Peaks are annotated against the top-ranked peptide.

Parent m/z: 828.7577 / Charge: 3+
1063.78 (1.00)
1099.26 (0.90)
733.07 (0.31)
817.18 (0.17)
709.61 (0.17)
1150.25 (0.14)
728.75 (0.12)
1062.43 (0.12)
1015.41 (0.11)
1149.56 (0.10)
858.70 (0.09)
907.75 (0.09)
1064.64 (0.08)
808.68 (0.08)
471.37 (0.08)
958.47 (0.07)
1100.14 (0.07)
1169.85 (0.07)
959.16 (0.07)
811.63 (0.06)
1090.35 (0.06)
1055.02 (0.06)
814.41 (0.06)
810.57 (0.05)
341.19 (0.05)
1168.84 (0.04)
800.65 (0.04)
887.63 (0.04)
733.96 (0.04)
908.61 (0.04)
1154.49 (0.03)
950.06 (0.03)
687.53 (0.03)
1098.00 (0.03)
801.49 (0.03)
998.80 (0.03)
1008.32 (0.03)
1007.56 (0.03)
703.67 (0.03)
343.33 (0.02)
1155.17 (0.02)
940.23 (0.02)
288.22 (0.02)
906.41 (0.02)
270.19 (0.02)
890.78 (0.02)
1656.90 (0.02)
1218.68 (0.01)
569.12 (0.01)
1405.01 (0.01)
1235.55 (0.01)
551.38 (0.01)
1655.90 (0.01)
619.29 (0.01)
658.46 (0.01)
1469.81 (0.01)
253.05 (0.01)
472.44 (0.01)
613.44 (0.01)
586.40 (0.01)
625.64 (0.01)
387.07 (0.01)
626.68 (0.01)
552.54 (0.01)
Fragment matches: 343.33 is y3 +PVK; 471.37 is y4 +K; 687.53 is y6 +TD; 800.65 is y7 +L; 887.63 is y8 +S; 858.70 is y15++; 907.75 is y16++ +V; 958.47 is y17++ +T; 1063.78 is y19++ +PL; 709.61 is y19+++; 1099.26 is y20++ +A; 733.07 is y20+++; 1149.56 is y21++ +T; 1235.55 is b11; 1169.85 is b21++; 341.19 is b3-H2O; 1062.43 is b19-H2O++; 1015.41 is y9 or y18++; 472.44 is y4 isotope
Rank 1: WTAPLTVDETVYAQSLTDKPVK with a sodium ion in place of a proton (+21.982 Da) (unlocalised) 0.90
Source protein: 5-methyltetrahydropteroyltriglutamate--homocysteine methyltransferase (metE, A6QE38)
Location: 517-538
Organism: Staphylococcus aureus
Precursor neutral mass: 2483.251 Da

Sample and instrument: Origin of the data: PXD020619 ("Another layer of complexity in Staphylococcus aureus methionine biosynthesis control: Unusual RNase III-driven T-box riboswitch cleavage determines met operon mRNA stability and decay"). The sample was taken from Staphylococcus aureus subsp. aureus str. Newman. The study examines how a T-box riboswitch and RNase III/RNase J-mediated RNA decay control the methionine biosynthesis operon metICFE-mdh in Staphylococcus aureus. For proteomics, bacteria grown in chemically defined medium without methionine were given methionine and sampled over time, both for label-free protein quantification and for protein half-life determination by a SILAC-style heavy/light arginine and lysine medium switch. Conditions of this sample: strain: Newman; material: cells; medium: chemically defined medium without methionine; treatment: methionine addition after methionine deprivation; dose: 10 mM methionine. The proteins underwent trypsin digestion. Fragment masses are of low resolution, good to about 0.5 m/z.